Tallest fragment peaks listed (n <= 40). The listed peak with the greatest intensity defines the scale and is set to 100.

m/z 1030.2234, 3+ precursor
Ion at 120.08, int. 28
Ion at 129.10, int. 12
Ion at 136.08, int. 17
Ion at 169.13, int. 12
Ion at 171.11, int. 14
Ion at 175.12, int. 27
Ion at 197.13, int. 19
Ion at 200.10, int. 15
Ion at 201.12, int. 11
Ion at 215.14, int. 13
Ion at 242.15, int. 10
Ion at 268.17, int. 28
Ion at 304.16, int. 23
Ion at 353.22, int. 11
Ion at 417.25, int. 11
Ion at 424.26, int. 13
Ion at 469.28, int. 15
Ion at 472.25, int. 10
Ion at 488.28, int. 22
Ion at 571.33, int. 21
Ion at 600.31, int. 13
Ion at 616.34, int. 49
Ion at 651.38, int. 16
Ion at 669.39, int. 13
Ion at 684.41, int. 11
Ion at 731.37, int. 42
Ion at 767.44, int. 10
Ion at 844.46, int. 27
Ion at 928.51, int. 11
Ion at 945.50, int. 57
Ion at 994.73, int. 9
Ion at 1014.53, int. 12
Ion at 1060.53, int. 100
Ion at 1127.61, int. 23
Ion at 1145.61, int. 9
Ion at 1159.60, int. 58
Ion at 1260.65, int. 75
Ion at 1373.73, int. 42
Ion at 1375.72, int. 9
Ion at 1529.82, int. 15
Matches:
* GLAQVSLEFSIPVAFGVLTVDTIDQAIER	0.99
Modified residues: none
Theoretical neutral mass: 3087.6492 Da
Mass error: -0.3 ppm
Explained intensity: 87%
Bond coverage: 18 of 28
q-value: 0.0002
Observed mass: 3087.648 Da
Order not fixed by the main ion series: G1-L2, Q4-V5, S6-L7, E8-F9, S10-I11, P12-F15, G16-V17, D21-T22
Ions assigned:
175.12  y1
304.16  y2
417.25  y3
488.28  y4
616.34  y5
731.37  y6
844.46  y7
1060.53  y9
1159.60  y10
1260.65  y11
1373.73  y12
1529.82  y14
171.11  b2
242.15  b3
469.28  b5
669.39  b7
945.50  b9
1145.61  b11
651.38  b7-H2O
1014.53  b10-H2O
1127.61  b11-H2O
169.13  internal PV-CO
197.13  internal PV
200.10  internal AQ
201.12  internal SL
215.14  internal LT
268.17  internal PVA
472.25  internal PVAFG
571.33  internal PVAFGV
120.08  imm. F

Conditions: The sample was obtained from Vibrio cholerae O1 biovar El Tor str. N16961. Experimental condition: strain: N16961; material: membrane fraction; fraction: gel band 10. Peptides were generated by digestion with trypsin. Instrument of acquisition: Orbitrap Fusion Lumos.